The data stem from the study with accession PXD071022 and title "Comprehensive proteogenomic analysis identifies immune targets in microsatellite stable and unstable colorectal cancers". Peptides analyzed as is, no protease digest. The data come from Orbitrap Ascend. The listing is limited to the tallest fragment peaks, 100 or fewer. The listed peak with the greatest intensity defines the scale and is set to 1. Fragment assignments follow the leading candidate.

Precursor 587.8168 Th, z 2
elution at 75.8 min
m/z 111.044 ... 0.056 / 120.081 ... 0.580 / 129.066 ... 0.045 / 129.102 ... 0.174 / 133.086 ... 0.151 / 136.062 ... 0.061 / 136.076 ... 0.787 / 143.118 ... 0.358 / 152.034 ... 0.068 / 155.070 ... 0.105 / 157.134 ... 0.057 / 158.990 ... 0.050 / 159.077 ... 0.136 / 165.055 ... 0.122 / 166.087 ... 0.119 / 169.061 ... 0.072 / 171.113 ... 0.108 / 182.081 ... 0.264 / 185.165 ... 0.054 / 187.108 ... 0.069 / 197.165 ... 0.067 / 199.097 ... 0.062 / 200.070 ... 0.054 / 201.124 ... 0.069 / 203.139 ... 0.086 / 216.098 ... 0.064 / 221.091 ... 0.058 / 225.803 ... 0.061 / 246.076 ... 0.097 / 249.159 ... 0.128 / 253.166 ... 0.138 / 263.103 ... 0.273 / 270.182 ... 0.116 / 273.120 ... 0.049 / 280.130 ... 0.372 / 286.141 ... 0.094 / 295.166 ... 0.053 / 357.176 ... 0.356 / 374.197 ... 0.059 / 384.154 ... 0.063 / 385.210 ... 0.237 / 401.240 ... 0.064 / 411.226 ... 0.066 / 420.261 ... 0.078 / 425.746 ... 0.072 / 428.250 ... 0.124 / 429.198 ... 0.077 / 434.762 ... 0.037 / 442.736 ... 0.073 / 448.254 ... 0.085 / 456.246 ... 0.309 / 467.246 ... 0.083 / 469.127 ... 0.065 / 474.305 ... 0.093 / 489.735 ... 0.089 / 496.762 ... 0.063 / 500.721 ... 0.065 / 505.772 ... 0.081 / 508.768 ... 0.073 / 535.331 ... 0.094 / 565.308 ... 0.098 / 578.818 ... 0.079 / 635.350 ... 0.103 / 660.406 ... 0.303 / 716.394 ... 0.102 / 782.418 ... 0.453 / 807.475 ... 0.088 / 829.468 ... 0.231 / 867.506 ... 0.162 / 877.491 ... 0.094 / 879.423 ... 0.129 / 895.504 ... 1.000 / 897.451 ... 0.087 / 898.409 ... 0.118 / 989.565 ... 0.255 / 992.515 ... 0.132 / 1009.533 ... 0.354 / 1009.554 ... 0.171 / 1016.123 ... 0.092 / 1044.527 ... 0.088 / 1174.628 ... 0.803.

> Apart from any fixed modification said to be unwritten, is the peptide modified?
No reportable modification.

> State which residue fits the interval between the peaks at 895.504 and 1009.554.
The distance between the peaks is 114.050, which fits the residue mass of asparagine (N), 114.043.

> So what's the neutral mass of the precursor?
1173.619 Da. Working: subtract the proton mass 1.00728 from the m/z, then multiply by 2.

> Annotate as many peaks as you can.
120.08 → imm F
136.08 → imm Y
166.09 → y1
263.10 → y2-NH3
280.13 → y2
420.26 → b3
448.25 → b7(2+)
496.76 → b8-NH3(2+)
578.82 → p-H2O(2+)
635.35 → b5
782.42 → b6
867.51 → a7
877.49 → b7-H2O
895.50 → b7
992.52 → b8-NH3
1009.55 → b8
1174.63 → p

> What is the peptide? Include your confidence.
1. KKYSQFINF, 99%